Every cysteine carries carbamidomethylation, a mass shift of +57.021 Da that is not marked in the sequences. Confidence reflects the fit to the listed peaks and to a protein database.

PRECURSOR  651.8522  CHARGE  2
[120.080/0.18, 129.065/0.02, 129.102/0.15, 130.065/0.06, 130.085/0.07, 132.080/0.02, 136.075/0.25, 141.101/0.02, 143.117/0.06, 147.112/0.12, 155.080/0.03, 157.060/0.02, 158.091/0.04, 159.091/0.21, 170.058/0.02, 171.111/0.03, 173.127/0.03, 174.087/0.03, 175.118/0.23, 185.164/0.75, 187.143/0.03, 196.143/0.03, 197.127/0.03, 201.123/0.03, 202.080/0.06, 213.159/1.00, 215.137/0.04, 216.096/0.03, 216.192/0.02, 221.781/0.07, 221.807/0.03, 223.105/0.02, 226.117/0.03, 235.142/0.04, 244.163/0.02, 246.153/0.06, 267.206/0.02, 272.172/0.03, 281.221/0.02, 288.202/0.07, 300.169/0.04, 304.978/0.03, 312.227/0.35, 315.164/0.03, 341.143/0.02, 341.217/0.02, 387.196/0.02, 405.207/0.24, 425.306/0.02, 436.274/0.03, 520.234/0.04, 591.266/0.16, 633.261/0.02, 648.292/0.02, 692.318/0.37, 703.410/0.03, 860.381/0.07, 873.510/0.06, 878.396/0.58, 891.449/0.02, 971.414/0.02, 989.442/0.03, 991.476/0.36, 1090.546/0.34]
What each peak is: 213.16 b(2); 185.16 a(2); 878.40 y(7); 692.32 y(6); 991.48 y(8); 312.23 b(3); 1090.55 y(9); 405.21 y(3); 175.12 y(1); 159.09 imm(W); 591.27 y(5); 860.38 y(7)-H2O; 300.17 internal LW; 158.09 y(1)-NH3; 520.23 y(4); 272.17 internal LW-CO; 425.31 b(4); 387.20 y(3)-H2O
Candidates:
1. VIVLWTAN[Deamidated]TER (near certain)
Formula: C59H95N15O18 | Theoretical neutral mass: 1301.6980 Da | Explained intensity: 70% | Bond coverage: 8 of 10 | Organism: Mus musculus | Residues the ladder does not order: V1-I2, T9-E10

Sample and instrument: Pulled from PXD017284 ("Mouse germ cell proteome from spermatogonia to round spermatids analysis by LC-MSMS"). The sample material stems from Mus musculus. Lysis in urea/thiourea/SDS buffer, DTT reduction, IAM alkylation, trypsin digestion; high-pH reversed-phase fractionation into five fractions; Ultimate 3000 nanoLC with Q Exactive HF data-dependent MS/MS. Experimental condition: material: male germ cells; fraction: fraction 3. Proteolysis was carried out with trypsin. Fragmentation: HCD; instrument: Q Exactive HF.